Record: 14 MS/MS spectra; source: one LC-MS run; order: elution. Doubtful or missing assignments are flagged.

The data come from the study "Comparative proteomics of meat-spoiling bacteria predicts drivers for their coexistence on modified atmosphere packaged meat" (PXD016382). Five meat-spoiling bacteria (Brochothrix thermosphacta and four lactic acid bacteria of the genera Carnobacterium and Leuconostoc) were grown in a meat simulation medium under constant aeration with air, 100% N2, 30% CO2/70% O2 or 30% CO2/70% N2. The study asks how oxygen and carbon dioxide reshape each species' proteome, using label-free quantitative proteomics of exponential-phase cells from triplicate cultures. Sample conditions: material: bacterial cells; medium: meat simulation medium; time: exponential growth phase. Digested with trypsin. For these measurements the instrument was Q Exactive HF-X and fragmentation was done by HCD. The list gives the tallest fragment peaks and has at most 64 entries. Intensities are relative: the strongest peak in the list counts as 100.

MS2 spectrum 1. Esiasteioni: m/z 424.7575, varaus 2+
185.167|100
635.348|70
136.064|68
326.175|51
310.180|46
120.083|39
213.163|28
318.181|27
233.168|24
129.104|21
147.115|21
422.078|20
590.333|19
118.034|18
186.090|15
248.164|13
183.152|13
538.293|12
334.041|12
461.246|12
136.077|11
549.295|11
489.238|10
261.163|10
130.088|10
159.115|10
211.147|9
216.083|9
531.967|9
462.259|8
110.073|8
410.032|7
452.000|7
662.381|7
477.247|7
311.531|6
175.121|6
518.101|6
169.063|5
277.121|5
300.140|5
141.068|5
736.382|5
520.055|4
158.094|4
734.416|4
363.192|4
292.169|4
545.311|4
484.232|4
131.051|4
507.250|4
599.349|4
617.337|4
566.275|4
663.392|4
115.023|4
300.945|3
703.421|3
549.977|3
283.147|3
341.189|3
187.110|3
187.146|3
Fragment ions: y1 +K = 147.115; y2 +Y = 310.180; y4 +LD = 538.293; y5 +P = 635.348; y5(2+) = 318.181; y6 +V = 734.416; b2 +IV = 213.163; y1-H2O = 129.104; y1-NH3 = 130.088; y2-H2O = 292.169; y5-H2O = 617.337; a2 = 185.167; int(PLD) = 326.175; int(PLDY) = 489.238; Imm-Y = 136.077
Likeliest peptide: IVPLDYK via the M+1 peak - 0.99
Monoisotopic mass: 846.4851 Da; Stretches of unproven order: L4-D5

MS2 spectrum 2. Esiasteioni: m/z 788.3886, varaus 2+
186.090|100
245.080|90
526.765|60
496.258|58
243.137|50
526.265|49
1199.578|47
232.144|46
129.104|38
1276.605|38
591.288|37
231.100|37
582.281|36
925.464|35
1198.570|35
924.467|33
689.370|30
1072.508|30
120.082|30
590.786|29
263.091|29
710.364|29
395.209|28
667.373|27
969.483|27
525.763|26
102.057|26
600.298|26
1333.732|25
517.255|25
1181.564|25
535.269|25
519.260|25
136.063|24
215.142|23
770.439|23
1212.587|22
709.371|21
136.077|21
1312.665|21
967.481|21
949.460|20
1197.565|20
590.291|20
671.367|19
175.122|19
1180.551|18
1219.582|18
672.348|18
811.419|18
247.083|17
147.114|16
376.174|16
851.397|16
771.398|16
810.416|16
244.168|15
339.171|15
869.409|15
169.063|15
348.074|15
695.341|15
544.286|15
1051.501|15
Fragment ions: y1 +R = 175.122; y2 +G = 232.144; y3 +Y = 395.209; y4 +T = 496.258; y6 +NV = 709.371; y7 +T = 810.416; y8 +N = 924.467; b2 +AN = 186.090; b2-NH3 = 169.063; b4-NH3 = 339.171; Imm-F = 120.082; Imm-Y = 136.077; y7 M+1 = 811.419; y8 M+1 = 925.464
Likeliest peptide: ANLGFM[Oxidation]NTNVTYGR via the M+2 peak - 0.98
Monoisotopic mass: 1572.7355 Da; Stretches of unproven order: A1-N2, L3-M6, N9-V10

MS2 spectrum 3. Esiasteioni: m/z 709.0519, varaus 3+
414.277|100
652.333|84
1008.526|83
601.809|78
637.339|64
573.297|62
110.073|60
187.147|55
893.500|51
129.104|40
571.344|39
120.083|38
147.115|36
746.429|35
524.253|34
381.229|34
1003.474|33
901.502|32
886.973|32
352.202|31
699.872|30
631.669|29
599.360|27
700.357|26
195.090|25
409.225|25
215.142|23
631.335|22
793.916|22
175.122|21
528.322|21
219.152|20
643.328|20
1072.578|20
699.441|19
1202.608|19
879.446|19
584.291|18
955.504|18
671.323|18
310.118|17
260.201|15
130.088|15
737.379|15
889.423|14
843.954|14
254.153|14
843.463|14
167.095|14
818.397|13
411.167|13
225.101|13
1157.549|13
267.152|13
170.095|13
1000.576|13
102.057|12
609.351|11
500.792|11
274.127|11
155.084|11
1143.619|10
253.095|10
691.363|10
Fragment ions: y1 +R = 175.122; y4 +PWI = 571.344; y5 +K = 699.441; y7 +SD = 901.502; y8 +V = 1000.576; y8(2+) = 500.792; y12(2+) = 737.379; y13(2+) +L = 793.916; y14(2+) +V = 843.463; y15(2+) +S = 886.973; y16(2+) +H = 955.504; y16(3+) = 637.339; b2 +TI = 215.142; b3 +H = 352.202; a2 = 187.147; Imm-E = 102.057; Imm-H = 110.073
Likeliest peptide: TIHSVLTENEVSDKPWIR via the M+1 peak - 0.99
Monoisotopic mass: 2123.1011 Da; Stretches of unproven order: T1-I2, T7-E10, S12-D13, P15-I17

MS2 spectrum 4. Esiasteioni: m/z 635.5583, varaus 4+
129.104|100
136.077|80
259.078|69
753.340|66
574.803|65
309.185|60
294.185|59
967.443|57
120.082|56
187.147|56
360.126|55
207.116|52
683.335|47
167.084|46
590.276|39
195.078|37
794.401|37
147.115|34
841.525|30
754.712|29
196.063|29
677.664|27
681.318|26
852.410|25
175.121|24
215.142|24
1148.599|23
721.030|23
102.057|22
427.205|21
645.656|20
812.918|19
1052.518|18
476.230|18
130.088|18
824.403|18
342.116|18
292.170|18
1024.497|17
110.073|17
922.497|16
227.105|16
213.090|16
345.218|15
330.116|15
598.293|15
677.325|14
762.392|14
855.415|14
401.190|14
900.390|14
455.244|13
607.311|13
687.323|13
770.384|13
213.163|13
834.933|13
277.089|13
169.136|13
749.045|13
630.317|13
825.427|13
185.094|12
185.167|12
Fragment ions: y1 +K = 147.115; y2 +F = 294.185; y5 +EEE = 681.318; y6 +I = 794.401; y7 +K = 922.497; y9 +PE = 1148.599; y9(2+) = 574.803; y12(2+) +FVE = 762.392; y13(2+) +T = 812.918; y17(2+) = 1024.497; y17(3+) = 683.335; y18(3+) +L = 721.030; y19(3+) +T = 754.712; b2 +EM[Oxidation] = 277.089; y1-H2O = 129.104; y1-NH3 = 130.088; y10-H2O(2+) = 630.317; b2-CH4SO = 213.090; b2-H2O = 259.078; b3-H2O = 360.126; a1 = 102.057; Imm-H = 110.073; Imm-F = 120.082
Likeliest peptide: EM[Oxidation]TLNDGHTFVEPEKIEEEFK via the M+1 peak - 0.99
Monoisotopic mass: 2537.1632 Da; Stretches of unproven order: E1-M2, N5-H8, F10-E12, P13-E14

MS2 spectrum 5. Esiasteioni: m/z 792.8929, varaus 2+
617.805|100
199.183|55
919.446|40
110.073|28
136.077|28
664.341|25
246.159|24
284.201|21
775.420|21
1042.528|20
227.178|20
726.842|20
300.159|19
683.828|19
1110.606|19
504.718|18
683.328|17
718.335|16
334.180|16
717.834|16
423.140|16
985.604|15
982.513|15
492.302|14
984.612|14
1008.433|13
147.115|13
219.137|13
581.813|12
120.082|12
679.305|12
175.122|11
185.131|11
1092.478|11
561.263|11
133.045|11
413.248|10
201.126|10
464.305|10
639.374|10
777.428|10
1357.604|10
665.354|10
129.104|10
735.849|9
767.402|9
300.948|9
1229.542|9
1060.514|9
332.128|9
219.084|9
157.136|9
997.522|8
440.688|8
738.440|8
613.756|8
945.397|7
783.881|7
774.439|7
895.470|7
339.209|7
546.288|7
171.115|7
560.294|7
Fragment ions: y2 +SL = 219.137; y9 = 1092.478; y10 +H = 1229.542; y12 +GA = 1357.604; y12(2+) = 679.305; y13(2+) +I = 735.849; b2 +LI = 227.178; b3 +G = 284.201; b5 +AH = 492.302; b6 +F = 639.374; b7 +V = 738.440; b9 +EN[Deamidated] = 982.513; b10(2+) +H = 560.294; b11(2+) +D = 617.805; b12(2+) +M = 683.328; b13(2+) +S = 726.842; y2-H2O = 201.126; b13-H2O(2+) = 717.834; b13-NH3(2+) = 718.335; a2 = 199.183; a5 = 464.305; precursor-NH3(2+) = 783.881; int(IG) = 171.115; int(MS) = 219.084; Imm-H = 110.073; Imm-F = 120.082; b12(2+) M+1 = 683.828
Likeliest peptide: LIGAHFVEN[Deamidated]HDMSL via the M+1 peak - 0.55 / other - 0.45

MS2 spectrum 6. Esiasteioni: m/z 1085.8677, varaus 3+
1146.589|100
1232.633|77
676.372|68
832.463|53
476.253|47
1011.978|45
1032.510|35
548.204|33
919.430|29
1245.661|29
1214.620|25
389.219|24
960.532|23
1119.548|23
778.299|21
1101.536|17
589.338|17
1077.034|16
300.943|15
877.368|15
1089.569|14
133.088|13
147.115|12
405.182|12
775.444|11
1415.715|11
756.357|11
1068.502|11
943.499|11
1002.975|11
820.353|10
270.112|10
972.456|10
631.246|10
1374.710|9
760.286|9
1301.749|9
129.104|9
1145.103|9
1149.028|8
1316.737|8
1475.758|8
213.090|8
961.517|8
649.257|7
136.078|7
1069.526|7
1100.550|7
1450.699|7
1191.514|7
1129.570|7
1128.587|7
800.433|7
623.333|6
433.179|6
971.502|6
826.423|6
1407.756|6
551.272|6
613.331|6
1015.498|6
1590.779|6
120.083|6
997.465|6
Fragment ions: y1 +K = 147.115; y4 +GGQ = 389.219; y5 +S = 476.253; y6 +L = 589.338; y7 +S = 676.372; y8 +V = 775.444; y9 +G = 832.463; y10 +Q = 960.532; y11 +E = 1089.569; y12 +G = 1146.589; y13 +V = 1245.661; y13(2+) = 623.333; y14 +E = 1374.710; y15 +T = 1475.758; y16 +D = 1590.779; y20(2+) = 1011.978; b7 = 820.353; b8 +V = 919.430; b9 +L = 1032.510; b10 +S = 1119.548; b11 +L = 1232.633; y1-H2O = 129.104; y10-NH3 = 943.499; y12-H2O = 1128.587; y12-NH3 = 1129.570; y20-H2O(2+) = 1002.975; b10-H2O = 1101.536; b10-H2O(2+) = 551.272; b11-H2O = 1214.620; int(PD) = 213.090; int(PDG) = 270.112; int(PDGY) = 433.179; int(PDGYD) = 548.204; int(PDGYDT) = 649.257; Imm-F = 120.083; Imm-Y = 136.078
Likeliest peptide: KADFNEDVLSLPDGYDTEVGEQGVSLSGGQK via the M+1 peak - 0.99
Monoisotopic mass: 3253.5263 Da; Stretches of unproven order: K1-D7, P12-Y15, G28-Q30

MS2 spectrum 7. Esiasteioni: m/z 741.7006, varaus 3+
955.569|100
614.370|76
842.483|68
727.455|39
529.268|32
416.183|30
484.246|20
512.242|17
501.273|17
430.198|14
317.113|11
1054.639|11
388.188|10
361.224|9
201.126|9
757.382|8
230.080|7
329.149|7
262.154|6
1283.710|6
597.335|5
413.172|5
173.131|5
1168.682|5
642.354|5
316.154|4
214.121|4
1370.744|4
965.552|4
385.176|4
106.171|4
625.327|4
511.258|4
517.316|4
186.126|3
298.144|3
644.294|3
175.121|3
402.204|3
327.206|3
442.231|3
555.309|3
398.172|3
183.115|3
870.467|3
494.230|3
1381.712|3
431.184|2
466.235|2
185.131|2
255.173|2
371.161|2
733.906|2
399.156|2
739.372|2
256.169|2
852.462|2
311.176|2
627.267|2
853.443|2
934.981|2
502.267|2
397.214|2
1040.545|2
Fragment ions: -
Likeliest peptide: unassigned

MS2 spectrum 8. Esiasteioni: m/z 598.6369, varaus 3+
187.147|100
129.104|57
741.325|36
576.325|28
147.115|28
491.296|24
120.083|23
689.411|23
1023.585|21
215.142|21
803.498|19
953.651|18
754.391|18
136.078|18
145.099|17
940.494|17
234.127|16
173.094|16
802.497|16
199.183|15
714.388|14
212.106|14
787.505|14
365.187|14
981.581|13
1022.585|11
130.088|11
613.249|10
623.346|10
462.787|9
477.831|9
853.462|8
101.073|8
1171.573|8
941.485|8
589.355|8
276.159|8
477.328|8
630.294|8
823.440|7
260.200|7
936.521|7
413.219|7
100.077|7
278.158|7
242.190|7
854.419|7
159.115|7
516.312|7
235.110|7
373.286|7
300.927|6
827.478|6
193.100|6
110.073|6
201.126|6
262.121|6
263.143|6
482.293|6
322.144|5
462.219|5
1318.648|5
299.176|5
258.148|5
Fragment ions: y1 +K = 147.115; y2 +E = 276.159; y5 +SFI = 623.346; y6 +M = 754.391; y7 +V = 853.462; y8 +S = 940.494; b6 = 741.325; b7 +I = 854.419; y1-H2O = 129.104; y1-NH3 = 130.088; y2-H2O = 258.148; b8-H2O(2+) = 462.219; Imm-Q = 101.073; Imm-F = 120.083
Likeliest peptide: RPEDDQISVMSFIEK - 0.85 / other - 0.15
Monoisotopic mass: 1792.8665 Da; Stretches of unproven order: R1-Q6, S11-I13

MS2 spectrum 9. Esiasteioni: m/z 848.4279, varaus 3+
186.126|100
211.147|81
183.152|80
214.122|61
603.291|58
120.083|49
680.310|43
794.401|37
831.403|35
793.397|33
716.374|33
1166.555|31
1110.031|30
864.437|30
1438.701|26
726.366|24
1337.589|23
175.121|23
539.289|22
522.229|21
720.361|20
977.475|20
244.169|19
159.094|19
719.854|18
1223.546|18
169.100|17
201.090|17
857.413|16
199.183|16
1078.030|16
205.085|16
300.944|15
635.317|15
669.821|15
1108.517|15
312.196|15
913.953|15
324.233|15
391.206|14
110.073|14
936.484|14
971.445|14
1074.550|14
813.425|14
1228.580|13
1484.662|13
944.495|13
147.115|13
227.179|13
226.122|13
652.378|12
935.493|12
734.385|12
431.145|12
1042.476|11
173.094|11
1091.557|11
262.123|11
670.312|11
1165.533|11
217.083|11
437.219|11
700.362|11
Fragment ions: y1 +K = 147.115; y2 +P = 244.169; y3 +M[Oxidation] = 391.206; y5 +PD = 603.291; y6 +L = 716.374; y7 +D = 831.403; y8 +L = 944.495; y9 +F = 1091.557; y20(2+) = 1110.031; b2 +LP = 211.147; b3 +I = 324.233; b14(2+) = 726.366; b17(2+) +FLD = 913.953; y5-CH4SO = 539.289; y6-CH4SO = 652.378; y20-CH4SO(2+) = 1078.030; a2 = 183.152; int(PIT) = 312.196; Imm-H = 110.073; Imm-F = 120.083
Likeliest peptide: LPITGAELTHDSTDFLDLPDM[Oxidation]PK via the M+1 peak - 0.90
Monoisotopic mass: 2541.2309 Da; Stretches of unproven order: L1-P2, T4-D14, P19-D20

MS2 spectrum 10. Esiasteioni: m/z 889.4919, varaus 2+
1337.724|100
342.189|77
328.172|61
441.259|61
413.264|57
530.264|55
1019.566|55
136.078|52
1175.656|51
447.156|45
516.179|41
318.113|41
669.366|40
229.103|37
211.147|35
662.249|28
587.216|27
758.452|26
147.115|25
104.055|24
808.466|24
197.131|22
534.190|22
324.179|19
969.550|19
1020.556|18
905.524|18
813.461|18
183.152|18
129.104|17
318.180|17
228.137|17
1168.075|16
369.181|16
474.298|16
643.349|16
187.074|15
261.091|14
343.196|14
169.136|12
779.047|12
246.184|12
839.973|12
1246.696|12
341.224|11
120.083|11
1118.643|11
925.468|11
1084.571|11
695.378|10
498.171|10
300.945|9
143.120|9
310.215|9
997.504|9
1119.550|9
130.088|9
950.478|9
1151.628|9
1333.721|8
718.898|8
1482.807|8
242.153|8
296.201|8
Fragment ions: y1 +K = 147.115; y3 +GN = 318.180; y5 +PN[Deamidated] = 530.264; y6 +L = 643.349; y8 +GL = 813.461; y10 +GV = 969.550; y11 +D = 1084.571; y14 +PGV = 1337.724; y14(2+) = 669.366; y15(2+) +V = 718.898; b2 +LP = 211.147; b3 +M = 342.189; b4 +V = 441.259; y1-H2O = 129.104; y1-NH3 = 130.088; b3-H2O = 324.179; a2 = 183.152; a4 = 413.264; int(PMV) = 328.172; int(PGVD) = 369.181; Imm-M = 104.055
Likeliest peptide: LPMVPGVDGVGLLPN[Deamidated]GNK - 0.95
Monoisotopic mass: 1776.9444 Da; Stretches of unproven order: L1-P2, P5-V7, G9-V10, G11-L12, P14-N15, G16-N17

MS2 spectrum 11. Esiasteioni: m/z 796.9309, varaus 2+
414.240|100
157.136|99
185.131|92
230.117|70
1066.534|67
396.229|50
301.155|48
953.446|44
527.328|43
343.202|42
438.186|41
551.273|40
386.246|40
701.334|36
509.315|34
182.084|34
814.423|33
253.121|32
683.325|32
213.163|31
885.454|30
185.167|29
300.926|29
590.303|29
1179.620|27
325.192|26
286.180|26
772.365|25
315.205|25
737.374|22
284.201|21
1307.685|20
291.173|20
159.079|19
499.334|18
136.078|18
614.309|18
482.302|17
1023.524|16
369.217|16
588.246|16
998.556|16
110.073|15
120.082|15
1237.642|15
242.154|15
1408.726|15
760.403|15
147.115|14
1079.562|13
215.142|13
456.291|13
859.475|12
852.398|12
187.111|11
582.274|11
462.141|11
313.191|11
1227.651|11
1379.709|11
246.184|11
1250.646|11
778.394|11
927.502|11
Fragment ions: y1 +Y = 182.084; y2 +A = 253.121; y5 +HSI = 590.303; y6 +F = 737.374; y7 +D = 852.398; y8 +T = 953.446; y9 +I = 1066.534; y10 +I = 1179.620; y11 +A = 1250.646; y12 +G = 1307.685; y13 +T = 1408.726; b2 +AL = 185.131; b3 +T = 286.180; b4 +G = 343.202; b5 +A = 414.240; b6 +I = 527.328; b12 = 1227.651; b4-H2O = 325.192; b5-H2O = 396.229; b6-H2O = 509.315; a2 = 157.136; a4 = 315.205; a5 = 386.246; a6 = 499.334; int(TG) = 159.079; int(LT) = 215.142; int(TGA) = 230.117; int(GAI) = 242.154; Imm-H = 110.073; Imm-F = 120.082; Imm-Y = 136.078
Likeliest peptide: ALTGAIITDFHSIAY - 0.99
Monoisotopic mass: 1591.8246 Da; Stretches of unproven order: A1-L2, H11-S12

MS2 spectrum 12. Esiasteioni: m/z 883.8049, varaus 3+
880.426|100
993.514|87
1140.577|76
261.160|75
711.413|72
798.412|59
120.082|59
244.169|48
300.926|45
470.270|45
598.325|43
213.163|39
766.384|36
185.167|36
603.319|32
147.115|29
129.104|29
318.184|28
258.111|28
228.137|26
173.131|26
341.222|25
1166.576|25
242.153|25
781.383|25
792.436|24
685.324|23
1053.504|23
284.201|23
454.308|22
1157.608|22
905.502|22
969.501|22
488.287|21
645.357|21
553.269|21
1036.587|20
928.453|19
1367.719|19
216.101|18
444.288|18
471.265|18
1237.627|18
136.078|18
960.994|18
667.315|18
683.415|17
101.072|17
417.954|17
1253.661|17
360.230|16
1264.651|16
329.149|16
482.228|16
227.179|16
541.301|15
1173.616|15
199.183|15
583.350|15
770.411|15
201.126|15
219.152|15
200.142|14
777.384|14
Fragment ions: y1 +K = 147.115; y2 +N = 261.160; y3 +V = 360.230; y4 +Q = 488.287; y5 +D = 603.319; y6 +Y = 766.384; y7 +N = 880.426; y8 +I = 993.514; y9 +F = 1140.577; y10 +L = 1253.661; y11 +N = 1367.719; y17(2+) = 969.501; b2 +IV = 213.163; b3 +Q = 341.222; b4 +E = 470.270; b5 +A = 541.301; b6 +G = 598.325; b7 +L = 711.413; y1-H2O = 129.104; y4-NH3 = 471.265; y17-NH3(2+) = 960.994; b9-H2O = 905.502; b13-NH3 = 1264.651; a2 = 185.167; a7 = 683.415; int(SL-CO) = 173.131; int(VQ-CO) = 200.142; int(SL) = 201.126; int(TN) = 216.101; int(VQ) = 228.137; int(AGL) = 242.153; int(QE) = 258.111; int(QEA) = 329.149; Imm-Q = 101.072; Imm-F = 120.082; Imm-Y = 136.078
Likeliest peptide: IVQEAGLPDGSLTNLFINYDQVNK via the M+1 peak - 0.99
Monoisotopic mass: 2647.3493 Da; Stretches of unproven order: I1-V2, P8-T13

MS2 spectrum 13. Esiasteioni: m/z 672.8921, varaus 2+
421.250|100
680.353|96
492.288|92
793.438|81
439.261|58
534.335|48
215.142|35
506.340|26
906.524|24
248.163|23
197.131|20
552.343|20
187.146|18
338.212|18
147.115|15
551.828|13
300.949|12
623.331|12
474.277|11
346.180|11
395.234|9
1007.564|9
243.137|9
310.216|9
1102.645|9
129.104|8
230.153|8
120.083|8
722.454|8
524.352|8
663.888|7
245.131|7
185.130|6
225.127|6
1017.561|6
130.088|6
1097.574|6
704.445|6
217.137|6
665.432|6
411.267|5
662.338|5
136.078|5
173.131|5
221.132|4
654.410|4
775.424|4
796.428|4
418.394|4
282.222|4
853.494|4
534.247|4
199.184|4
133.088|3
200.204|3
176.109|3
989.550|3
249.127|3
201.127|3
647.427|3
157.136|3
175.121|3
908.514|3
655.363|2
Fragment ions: y1 +K = 147.115; y2 +T = 248.163; y3 +F = 395.234; y4 +P = 492.288; y5 +M = 623.331; y6 +G = 680.353; y7 +L = 793.438; y8 +L = 906.524; y10 +LT[Dehydrated] = 1102.645; y10(2+) = 551.828; b2 +EL = 243.137; b4 +LT[Dehydrated] = 439.261; b5 +L = 552.343; b6 +L = 665.432; b7 +G = 722.454; b8 +M = 853.494; y1-H2O = 129.104; y1-NH3 = 130.088; y2-H2O = 230.153; y4-H2O = 474.277; y6-H2O = 662.338; y7-H2O = 775.424; b2-H2O = 225.127; b3-H2O = 338.212; b4-H2O = 421.250; b5-H2O = 534.335; b6-H2O = 647.427; b7-H2O = 704.445; a2 = 215.142; a4 = 411.267; a5 = 524.352; precursor-H2O(2+) = 663.888; int(LT[Dehydrated]) = 197.131; int(PF-CO) = 217.137; int(FT-CO) = 221.132; int(PF) = 245.131; int(FT) = 249.127; int(LLT[Dehydrated]) = 310.216; int(PFT) = 346.180; Imm-F = 120.083
Likeliest peptide: ELLT[Dehydrated]LLGMPFTK - 0.55 / other - 0.45

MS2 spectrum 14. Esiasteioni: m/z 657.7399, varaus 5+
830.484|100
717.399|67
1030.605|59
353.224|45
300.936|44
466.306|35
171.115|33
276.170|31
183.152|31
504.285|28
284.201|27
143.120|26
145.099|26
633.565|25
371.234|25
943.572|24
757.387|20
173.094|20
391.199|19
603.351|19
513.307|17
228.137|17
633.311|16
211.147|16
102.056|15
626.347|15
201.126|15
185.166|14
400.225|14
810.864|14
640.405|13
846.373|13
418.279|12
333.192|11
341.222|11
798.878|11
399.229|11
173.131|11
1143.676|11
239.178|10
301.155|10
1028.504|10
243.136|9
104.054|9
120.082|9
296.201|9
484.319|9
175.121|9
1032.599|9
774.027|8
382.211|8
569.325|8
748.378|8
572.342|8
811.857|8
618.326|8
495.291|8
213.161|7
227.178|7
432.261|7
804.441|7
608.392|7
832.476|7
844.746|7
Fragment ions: y1 +R = 175.121; y3 +SA = 333.192; y4 +V = 432.261; y5 +H = 569.325; y6 +G = 626.347; y7 +M = 757.387; y10 +GDV = 1028.504; y15(2+) = 810.864; y16(2+) +A = 846.373; y22(3+) = 774.027; b2 +TA = 173.094; b4 +GA = 301.155; b5 +V = 400.225; b6 +I = 513.307; b5-H2O = 382.211; b6-H2O = 495.291; b7-H2O = 608.392; a2 = 145.099; Imm-E = 102.056; Imm-M = 104.054
Likeliest peptide: TAGAVILEPIMAVDIVAPEDNLGDVMGHVSAR and an aluminium ion in place of three protons (+23.958 Da), position not fixed by the fragments - 0.40 / other - 0.60